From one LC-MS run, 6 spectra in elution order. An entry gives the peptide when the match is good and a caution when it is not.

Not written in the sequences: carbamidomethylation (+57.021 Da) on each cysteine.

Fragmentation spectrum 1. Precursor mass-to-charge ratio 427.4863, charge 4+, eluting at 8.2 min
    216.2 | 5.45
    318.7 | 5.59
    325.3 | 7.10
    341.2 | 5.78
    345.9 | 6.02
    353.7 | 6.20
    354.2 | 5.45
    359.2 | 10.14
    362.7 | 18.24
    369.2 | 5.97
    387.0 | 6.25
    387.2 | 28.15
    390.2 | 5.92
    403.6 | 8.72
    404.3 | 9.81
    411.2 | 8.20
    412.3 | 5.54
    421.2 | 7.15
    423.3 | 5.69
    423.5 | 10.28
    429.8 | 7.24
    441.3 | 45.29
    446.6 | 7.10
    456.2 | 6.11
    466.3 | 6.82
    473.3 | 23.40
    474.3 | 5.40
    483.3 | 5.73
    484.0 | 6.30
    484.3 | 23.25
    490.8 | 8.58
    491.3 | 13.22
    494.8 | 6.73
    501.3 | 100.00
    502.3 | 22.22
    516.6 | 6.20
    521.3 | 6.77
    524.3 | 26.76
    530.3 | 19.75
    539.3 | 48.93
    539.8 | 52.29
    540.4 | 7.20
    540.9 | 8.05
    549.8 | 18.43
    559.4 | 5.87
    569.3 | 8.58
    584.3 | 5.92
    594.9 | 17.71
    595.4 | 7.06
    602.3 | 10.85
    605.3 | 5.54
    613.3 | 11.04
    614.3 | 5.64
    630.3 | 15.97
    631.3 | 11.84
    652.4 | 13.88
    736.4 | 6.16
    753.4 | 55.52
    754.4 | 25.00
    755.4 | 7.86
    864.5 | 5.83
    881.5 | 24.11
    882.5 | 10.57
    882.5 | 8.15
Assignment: RETNEPVKTKTRTF - very likely
Explained intensity: 63% | Neutral mass: 1705.916 Da | Stretches of unproven order: R1-T3, R12-F14
Explained peaks: 501.3 b_4; 753.4 y_6; 539.3 y_9(2+); 441.3 y_7(2+); 387.2 b_3; 524.3 y_4; 754.4 y_6+i; 881.5 y_7; 473.3 a_4; 484.3 b_4-NH3; 502.3 b_4+i; 530.3 y_9-H2O(2+); 594.9 y_10-H2O(2+); 630.3 b_5; 652.4 y_5; 613.3 b_5-NH3; 602.3 a_5; 882.5 y_7+i; 359.2 a_3; 490.8 y_8(2+); 736.4 y_6-NH3; 369.2 b_3-H2O; 864.5 y_7-NH3; 483.3 b_4-H2O; 423.3 y_3; 614.3 b_5-NH3+i

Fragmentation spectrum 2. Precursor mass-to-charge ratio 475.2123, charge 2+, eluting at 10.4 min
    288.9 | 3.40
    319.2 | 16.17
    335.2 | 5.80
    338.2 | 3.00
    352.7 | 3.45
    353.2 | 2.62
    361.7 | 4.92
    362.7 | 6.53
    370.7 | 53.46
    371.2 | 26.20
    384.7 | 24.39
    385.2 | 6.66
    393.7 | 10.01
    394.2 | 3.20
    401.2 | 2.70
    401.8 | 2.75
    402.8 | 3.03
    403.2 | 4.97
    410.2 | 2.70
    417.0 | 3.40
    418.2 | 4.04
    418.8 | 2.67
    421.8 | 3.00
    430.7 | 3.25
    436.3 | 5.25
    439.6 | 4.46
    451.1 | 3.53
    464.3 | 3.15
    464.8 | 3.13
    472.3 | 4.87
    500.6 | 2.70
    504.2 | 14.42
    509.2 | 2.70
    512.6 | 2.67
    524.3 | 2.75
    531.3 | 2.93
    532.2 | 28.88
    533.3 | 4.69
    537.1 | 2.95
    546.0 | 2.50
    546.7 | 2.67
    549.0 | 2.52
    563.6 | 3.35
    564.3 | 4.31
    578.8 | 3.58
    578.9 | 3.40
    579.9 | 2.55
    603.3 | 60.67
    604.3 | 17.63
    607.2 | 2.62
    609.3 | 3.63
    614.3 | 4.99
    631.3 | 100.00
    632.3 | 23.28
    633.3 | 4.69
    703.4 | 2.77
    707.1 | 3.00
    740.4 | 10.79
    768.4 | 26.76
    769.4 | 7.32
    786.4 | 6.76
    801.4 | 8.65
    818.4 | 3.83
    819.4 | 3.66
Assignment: MDREVHY - very likely
Explained intensity: 58% | Neutral mass: 948.410 Da | Stretches of unproven order: none
Explained peaks: 631.3 b_5; 603.3 a_5; 532.2 b_4; 768.4 b_6; 384.7 b_6(2+); 632.3 b_5+i; 319.2 y_2; 504.2 a_4; 740.4 a_6; 801.4 y_6-NH3; 769.4 b_6+i; 385.2 b_3-H2O; 614.3 b_5-NH3; 403.2 b_3; 533.3 b_4+i; 418.2 y_3; 818.4 y_6; 703.4 y_5

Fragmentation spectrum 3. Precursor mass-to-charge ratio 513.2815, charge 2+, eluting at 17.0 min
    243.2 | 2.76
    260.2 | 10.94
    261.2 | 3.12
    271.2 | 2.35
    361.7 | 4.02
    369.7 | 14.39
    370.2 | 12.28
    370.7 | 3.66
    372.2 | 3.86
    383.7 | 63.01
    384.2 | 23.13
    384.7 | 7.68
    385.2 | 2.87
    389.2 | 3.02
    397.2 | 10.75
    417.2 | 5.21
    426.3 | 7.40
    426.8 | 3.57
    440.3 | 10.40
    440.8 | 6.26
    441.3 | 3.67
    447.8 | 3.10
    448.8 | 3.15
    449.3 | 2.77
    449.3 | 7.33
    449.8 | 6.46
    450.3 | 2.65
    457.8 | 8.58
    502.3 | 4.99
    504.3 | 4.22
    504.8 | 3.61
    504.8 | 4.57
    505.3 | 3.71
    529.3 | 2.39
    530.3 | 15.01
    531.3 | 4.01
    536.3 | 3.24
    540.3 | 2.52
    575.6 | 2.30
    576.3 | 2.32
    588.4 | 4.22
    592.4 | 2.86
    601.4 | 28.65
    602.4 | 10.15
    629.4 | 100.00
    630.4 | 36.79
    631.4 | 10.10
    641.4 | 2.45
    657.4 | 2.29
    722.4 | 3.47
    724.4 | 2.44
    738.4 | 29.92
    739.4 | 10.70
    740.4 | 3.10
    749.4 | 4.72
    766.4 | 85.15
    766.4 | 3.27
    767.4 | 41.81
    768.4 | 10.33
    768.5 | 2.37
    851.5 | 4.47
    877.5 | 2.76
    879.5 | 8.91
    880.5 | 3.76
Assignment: unassigned
Neutral mass: 1024.548 Da

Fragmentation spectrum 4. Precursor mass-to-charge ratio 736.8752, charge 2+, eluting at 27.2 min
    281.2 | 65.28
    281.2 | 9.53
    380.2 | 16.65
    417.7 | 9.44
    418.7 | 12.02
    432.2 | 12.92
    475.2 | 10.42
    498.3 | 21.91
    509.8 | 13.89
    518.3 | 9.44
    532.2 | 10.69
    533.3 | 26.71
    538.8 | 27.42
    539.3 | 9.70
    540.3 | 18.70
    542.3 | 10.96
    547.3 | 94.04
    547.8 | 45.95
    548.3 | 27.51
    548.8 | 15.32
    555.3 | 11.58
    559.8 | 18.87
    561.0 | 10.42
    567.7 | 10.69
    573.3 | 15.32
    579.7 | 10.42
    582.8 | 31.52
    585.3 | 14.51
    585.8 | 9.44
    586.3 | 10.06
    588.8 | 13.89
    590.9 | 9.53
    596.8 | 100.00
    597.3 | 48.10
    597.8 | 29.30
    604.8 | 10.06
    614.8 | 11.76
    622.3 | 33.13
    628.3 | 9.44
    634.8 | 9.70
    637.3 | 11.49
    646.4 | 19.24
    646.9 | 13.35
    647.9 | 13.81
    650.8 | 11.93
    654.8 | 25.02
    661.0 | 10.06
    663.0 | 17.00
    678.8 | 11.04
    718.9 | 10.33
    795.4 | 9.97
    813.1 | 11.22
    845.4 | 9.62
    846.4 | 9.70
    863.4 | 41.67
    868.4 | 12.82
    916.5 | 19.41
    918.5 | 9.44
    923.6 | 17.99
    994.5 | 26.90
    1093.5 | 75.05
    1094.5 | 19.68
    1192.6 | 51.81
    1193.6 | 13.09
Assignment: YLKTNDQMVVVY - very likely
Explained intensity: 40% | Neutral mass: 1471.736 Da | Stretches of unproven order: Y1-Q7, V11-Y12
Explained peaks: 596.8 b_10(2+); 547.3 b_9(2+); 1093.5 b_9; 281.2 y_2; 1192.6 b_10; 863.4 b_7; 994.5 b_8; 1094.5 b_9+i; 646.4 b_11(2+) or y_11-H2O(2+); 380.2 y_3; 1193.6 b_10+i; 846.4 b_7-NH3; 845.4 b_7-H2O

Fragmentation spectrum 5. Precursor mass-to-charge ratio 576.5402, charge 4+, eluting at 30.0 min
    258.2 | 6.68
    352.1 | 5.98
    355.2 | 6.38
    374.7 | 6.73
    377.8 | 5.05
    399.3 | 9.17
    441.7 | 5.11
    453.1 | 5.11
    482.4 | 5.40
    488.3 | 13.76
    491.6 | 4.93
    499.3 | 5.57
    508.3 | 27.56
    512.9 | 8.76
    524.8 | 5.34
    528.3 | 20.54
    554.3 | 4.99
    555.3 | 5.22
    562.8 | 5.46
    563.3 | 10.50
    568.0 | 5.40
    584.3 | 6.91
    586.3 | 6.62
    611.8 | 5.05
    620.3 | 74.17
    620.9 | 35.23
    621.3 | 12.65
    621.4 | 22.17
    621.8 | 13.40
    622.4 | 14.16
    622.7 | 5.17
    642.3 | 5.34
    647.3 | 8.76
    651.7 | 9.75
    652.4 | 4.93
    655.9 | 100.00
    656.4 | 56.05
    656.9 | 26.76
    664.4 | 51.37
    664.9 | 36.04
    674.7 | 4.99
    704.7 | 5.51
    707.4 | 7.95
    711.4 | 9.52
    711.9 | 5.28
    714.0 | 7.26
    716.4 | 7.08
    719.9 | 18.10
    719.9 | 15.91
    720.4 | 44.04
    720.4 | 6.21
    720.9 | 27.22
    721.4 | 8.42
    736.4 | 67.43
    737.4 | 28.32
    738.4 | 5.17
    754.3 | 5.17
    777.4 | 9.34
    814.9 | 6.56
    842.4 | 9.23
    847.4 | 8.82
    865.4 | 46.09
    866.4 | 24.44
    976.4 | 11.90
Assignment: RELEQAIRGADAQEDLRWF - near certain
Explained intensity: 51% | Neutral mass: 2302.132 Da | Stretches of unproven order: R1-L3, A6-A10, W18-F19
Explained peaks: 655.9 b_12(2+); 620.3 b_11(2+); 736.4 y_5; 656.4 b_5; 865.4 y_6; 737.4 y_5+i; 508.3 y_3; 866.4 y_6+i; 621.4 y_4; 528.3 b_4; 719.9 b_13(2+); 976.4 y_7-NH3 or b_17(2+); 651.7 b_17(3+); 399.3 b_3; 847.4 y_6-H2O; 258.2 a_2; 352.1 y_2; 562.8 b_10(2+)

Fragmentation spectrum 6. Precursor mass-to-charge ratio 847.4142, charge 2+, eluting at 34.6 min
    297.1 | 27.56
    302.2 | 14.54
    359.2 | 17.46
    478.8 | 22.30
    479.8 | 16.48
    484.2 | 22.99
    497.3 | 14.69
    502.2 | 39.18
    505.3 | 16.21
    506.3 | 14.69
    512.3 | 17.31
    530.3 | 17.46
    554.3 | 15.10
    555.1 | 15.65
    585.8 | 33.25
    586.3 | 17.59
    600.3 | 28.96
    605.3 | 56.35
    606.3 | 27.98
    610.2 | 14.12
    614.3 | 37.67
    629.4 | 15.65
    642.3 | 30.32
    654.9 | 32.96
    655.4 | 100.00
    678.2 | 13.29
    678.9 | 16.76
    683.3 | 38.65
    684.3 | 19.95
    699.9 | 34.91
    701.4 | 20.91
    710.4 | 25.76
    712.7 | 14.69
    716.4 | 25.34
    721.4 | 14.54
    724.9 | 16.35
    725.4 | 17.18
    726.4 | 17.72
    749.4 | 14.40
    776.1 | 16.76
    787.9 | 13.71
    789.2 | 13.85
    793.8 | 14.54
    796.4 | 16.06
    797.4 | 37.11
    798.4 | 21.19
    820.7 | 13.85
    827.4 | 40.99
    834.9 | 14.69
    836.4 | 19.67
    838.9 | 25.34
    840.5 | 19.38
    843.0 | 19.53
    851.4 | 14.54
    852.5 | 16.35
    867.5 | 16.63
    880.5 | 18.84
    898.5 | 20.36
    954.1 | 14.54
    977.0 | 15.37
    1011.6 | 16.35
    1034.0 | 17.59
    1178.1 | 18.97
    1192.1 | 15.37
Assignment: VQGLGENVTIESVADY - likely
Neutral mass: 1692.814 Da
Explained peaks: 683.3 y_6; 797.4 b_8; 297.1 y_2; 798.4 b_8+i; 898.5 b_9; 684.3 y_6+i; 880.5 b_9-H2O; 1011.6 b_10; 796.4 y_7; 554.3 y_5

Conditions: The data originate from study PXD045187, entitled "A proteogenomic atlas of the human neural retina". Sample organism: Homo sapiens. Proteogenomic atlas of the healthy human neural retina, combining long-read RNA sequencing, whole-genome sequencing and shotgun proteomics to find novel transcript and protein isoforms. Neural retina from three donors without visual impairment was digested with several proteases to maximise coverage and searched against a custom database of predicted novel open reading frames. Retina homogenised, reduced/alkylated, in-solution digestion with trypsin, chymotrypsin or LysC+AspN; Evosep One C18 (30 samples/day), timsTOF Pro 2, positive mode dda-PASEF. Conditions of this sample: material: neural retina; clinical group: healthy (no visual impairment). Proteolysis was carried out with chymotrypsin. The measurements were made on timsTOF Pro 2. Fragment m/z values are accurate only to about 0.5.